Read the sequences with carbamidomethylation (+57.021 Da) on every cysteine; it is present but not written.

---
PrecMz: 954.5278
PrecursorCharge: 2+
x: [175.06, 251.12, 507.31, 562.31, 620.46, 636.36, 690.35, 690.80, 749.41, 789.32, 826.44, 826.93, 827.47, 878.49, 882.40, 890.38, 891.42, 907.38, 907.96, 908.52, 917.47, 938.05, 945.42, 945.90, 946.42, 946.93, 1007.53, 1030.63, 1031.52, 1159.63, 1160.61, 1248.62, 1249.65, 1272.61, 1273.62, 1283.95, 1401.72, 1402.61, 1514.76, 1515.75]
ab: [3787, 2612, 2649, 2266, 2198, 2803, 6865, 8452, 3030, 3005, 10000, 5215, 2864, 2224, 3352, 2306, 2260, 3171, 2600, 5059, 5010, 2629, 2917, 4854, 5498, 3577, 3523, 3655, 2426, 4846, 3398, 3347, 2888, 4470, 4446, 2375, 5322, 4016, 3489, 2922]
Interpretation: KQHLEIELKQVMQQR
Conf.: near certain
Mods: none
Mass error: -0.0 ppm
Explained intensity: 53%
Bond coverage: 11 of 14
Neutral mass: 1907.041 Da
Fragment assignments: y13^2 (826.44), y11 (1401.72), y7 (917.47), precursor-18^2 (945.90), y9 (1159.63), y10 (1272.61), y10 iso1 (1273.62), y11 iso1 (1402.61), y1 (175.06), y8 (1030.63), y12 (1514.76), y9 iso1 (1160.61), b6 (749.41), y6 (789.32), y12 iso1 (1515.75), b5 (636.36), b4 (507.31), y8 iso1 (1031.52), y14^2 (890.38), y4 (562.31), b7 (878.49)

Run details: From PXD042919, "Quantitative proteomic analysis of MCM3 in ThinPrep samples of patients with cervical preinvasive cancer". Biological source: Homo sapiens. Pilot clinical proteomics study testing whether proteins measured in residual ThinPrep cervical cytology samples (notably MCM3 and EVPL) can discriminate women with no lesion (NILM), ASC-US and low-grade lesion or worse (≥LSIL). These runs are the label-free DDA shotgun analyses of individual patient ThinPrep samples, measured in monthly batches on two Orbitrap instruments; targeted PRM was used for quantification. Cleaved with trypsin. The fragment scans are low resolution (about ±0.5 m/z).